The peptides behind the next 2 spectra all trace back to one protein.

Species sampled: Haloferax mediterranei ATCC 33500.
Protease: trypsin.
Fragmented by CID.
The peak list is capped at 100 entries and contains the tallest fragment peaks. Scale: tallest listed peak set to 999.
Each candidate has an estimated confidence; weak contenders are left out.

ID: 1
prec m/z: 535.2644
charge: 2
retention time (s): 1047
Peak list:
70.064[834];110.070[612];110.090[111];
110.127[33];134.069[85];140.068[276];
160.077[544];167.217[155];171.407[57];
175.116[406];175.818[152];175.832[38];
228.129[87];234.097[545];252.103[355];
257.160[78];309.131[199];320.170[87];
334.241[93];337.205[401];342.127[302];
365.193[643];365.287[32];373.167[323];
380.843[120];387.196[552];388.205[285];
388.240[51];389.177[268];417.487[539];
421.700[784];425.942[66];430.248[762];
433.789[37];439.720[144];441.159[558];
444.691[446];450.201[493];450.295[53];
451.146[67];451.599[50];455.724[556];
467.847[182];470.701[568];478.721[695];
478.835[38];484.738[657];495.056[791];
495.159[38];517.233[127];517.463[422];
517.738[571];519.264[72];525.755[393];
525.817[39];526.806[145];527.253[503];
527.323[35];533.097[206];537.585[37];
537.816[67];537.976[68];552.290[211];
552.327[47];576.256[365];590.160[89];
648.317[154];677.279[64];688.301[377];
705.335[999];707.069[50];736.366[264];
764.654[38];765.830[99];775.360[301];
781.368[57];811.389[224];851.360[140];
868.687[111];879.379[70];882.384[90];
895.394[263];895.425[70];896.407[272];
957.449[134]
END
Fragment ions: y1 +R = 175.116; y4 +NVM = 519.264; y5 +E = 648.317; y6 +G = 705.335; y7 2+ +H = 421.700; y9 2+ +GG = 478.721; b4 = 365.193; b9 = 895.394; y3-NH3 = 388.205; y6-NH3 = 688.301; y8-NH3 = 882.384; GGHG internal = 309.131; imm. H = 110.070
First choice: LGGHGENVMR [secure, 98%]

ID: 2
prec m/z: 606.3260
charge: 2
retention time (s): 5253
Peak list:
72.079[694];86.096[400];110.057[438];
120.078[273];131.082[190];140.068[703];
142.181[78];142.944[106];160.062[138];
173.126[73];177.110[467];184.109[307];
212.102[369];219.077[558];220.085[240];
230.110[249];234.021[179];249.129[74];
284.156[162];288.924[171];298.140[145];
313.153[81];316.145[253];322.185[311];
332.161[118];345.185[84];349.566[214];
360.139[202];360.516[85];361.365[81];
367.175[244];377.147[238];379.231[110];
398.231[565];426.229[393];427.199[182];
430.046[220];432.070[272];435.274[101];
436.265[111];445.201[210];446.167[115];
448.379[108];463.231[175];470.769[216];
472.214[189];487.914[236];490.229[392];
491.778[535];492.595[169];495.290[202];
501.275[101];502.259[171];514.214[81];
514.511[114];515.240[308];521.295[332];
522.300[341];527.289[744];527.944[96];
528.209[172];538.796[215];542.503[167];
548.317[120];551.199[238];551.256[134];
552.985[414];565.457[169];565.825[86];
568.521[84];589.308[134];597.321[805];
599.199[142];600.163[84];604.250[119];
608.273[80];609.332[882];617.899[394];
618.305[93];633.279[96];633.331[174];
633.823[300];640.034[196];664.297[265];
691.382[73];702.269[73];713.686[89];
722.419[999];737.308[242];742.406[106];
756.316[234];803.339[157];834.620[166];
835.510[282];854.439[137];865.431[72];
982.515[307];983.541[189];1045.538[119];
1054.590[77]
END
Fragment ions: y2 +FR = 322.185; y3 +L = 435.274; y4 +S = 522.300; y5 +S = 609.332; y6 +L = 722.419; y7 +I = 835.510; y8 2+ +M[+15.9949] = 491.778; y9 2+ +A = 527.289; b3 +GTA = 230.110; b4 +M[+15.9949] = 377.147; b5 +I = 490.229; y9-CH4SO 2+ = 495.290; b3-H2O = 212.102; b5-H2O = 472.214; a2 = 131.082; parent-H2O 2+ = 597.321; AM[+15.9949]I internal = 332.161; imm. L/I = 86.096; imm. F = 120.078
First choice: GTAM[+15.9949]ILSSLFR [secure, 99%]

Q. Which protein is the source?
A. Alpha/beta hydrolase (hydD, I3R523).

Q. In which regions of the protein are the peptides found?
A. GTAMILSSLFR (43-53), LGGHGENVMR (129-138).

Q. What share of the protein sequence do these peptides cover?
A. Out of 277 residues, 21; that is 8%.